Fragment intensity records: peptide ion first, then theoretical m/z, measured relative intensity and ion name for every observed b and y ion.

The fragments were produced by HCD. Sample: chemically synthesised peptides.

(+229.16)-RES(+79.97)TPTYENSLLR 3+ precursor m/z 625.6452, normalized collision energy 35
<peaks>
[175.119, 1.000] y1
[193.639, 0.140] b1++
[244.663, 0.140] y4++
[258.161, 0.380] b2++
[288.203, 0.210] y2
[341.660, 0.240] b3++
[386.271, 0.080] b1
[401.287, 0.110] y3
[447.738, 0.030] y7++
[488.319, 0.210] y4
[491.234, 0.030] b6++
[515.314, 0.090] b2
[546.788, 0.170] y9++
[602.362, 0.550] y5
[637.287, 0.060] b8++
[694.308, 0.060] b9++
[731.405, 0.540] y6
[894.468, 0.440] y7
[995.516, 0.220] y8
[1092.568, 0.780] y9
[1193.616, 0.150] y10
</peaks>

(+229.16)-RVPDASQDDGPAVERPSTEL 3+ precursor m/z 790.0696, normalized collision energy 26
<peaks>
[349.213, 0.260] b4++
[428.248, 0.020] b6++
[492.277, 0.040] b7++
[546.277, 0.040] y5
[549.791, 0.500] b8++
[578.304, 0.020] y11++
[607.304, 1.000] b9++
[635.815, 0.150] b10++
[684.341, 0.040] b11++
[702.378, 0.070] y6
[719.860, 0.110] b12++
[768.457, 0.020] b5
[769.394, 0.130] b13++
[831.421, 0.090] y7
[833.915, 0.060] b14++
[911.966, 0.050] b15++
[930.489, 0.070] y8
[1001.526, 0.030] y9
[1098.574, 0.070] b8
[1119.053, 0.020] b19++
[1155.600, 0.270] y11
[1213.601, 0.030] b9
[1270.623, 0.120] b10
</peaks>

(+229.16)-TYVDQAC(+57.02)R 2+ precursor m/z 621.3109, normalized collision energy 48
<peaks>
[175.119, 0.810] y1
[331.218, 0.700] b1
[335.150, 0.180] y2
[406.187, 0.180] y3
[456.206, 0.040] y7++
[494.281, 0.860] b2
[534.245, 1.000] y4
[593.350, 0.390] b3
[649.272, 0.080] y5
[708.377, 0.950] b4
[748.341, 0.060] y6
[836.435, 0.150] b5
[907.472, 0.020] b6
[911.404, 0.080] y7
</peaks>

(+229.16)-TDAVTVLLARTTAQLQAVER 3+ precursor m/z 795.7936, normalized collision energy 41
<peaks>
[175.119, 1.000] y1
[304.162, 0.100] y2
[331.218, 0.120] b1
[403.230, 0.070] y3
[446.245, 0.710] b2
[474.267, 0.150] y4
[517.282, 0.350] b3
[602.326, 0.140] y5
[616.350, 0.340] b4
[635.390, 0.080] b10++
[672.373, 0.040] y12++
[715.410, 0.110] y6
[717.398, 0.560] b5
[728.915, 0.030] y13++
[736.438, 0.060] b12++
[771.956, 0.170] b13++
[785.457, 0.060] y14++
[816.466, 0.500] b6
[834.991, 0.040] y15++
[835.986, 0.610] b14++
[843.468, 0.140] y7
[885.515, 0.110] y16++
[892.528, 0.170] b15++
[914.505, 0.160] y8
[929.551, 0.300] b7
[935.049, 0.070] y17++
[956.557, 0.220] b16++
[970.568, 0.340] y18++
[992.075, 0.130] b17++
[1015.553, 0.140] y9
[1028.081, 0.080] y19++
[1041.610, 0.040] b18++
[1042.635, 0.080] b8
[1106.131, 0.070] b19++
[1113.672, 0.030] b9
[1116.601, 0.450] y10
</peaks>

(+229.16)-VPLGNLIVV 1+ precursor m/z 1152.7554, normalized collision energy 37
<peaks>
[217.155, 0.010] y2
[329.239, 1.000] b1
[426.291, 0.100] b2
[539.375, 0.110] b3
[596.397, 0.100] b4
[710.440, 0.430] b5
[823.524, 0.280] b6
[824.524, 0.030] y8
[936.608, 0.120] b7
[1035.676, 0.030] b8
</peaks>

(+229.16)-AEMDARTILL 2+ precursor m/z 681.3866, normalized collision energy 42
<peaks>
[132.102, 0.030] y1
[245.186, 0.150] y2
[301.207, 0.340] b1
[430.250, 0.380] b2
[452.231, 0.230] b6++
[502.755, 0.090] b7++
[559.297, 0.070] b8++
[561.290, 0.180] b3
[615.419, 0.030] y5
[615.839, 0.050] b9++
[676.317, 1.000] b4
[686.456, 0.880] y6
[747.354, 0.160] b5
[801.483, 0.030] y7
[932.523, 0.060] y8
[1061.566, 0.040] y9
</peaks>

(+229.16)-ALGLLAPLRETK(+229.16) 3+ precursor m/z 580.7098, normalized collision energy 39
<peaks>
[301.207, 0.600] b1
[376.276, 0.350] y1
[381.737, 0.050] y4++
[414.291, 0.300] b2
[471.313, 0.400] b3
[477.323, 0.350] y2
[486.806, 0.200] y6++
[522.324, 0.150] y7++
[567.882, 0.200] b9++
[578.866, 0.150] y8++
[584.397, 1.000] b4
[606.366, 0.450] y3
[632.403, 0.050] b10++
[635.408, 0.050] y9++
[663.919, 0.400] y10++
[697.481, 0.600] b5
[720.461, 0.400] y11++
[768.518, 0.550] b6
[972.604, 0.050] y6
</peaks>

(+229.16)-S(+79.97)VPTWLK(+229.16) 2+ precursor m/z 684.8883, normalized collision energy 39
<peaks>
[376.276, 0.860] y1
[397.169, 0.550] b1
[437.273, 0.040] y5++
[489.360, 0.460] y2
[496.237, 0.020] b2
[675.439, 0.320] y3
[776.487, 0.140] y4
[873.540, 1.000] y5
[972.608, 0.120] y6
[993.501, 0.020] b6
</peaks>

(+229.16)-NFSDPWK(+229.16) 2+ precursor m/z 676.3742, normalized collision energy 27
<peaks>
[344.213, 0.080] b1
[376.276, 0.090] y1
[491.282, 0.060] b2
[562.355, 0.020] y2
[578.314, 0.030] b3
[659.408, 0.980] y3
[693.341, 1.000] b4
[774.435, 0.030] y4
[861.467, 0.030] y5
[976.473, 0.020] b6
[1008.535, 0.030] y6
</peaks>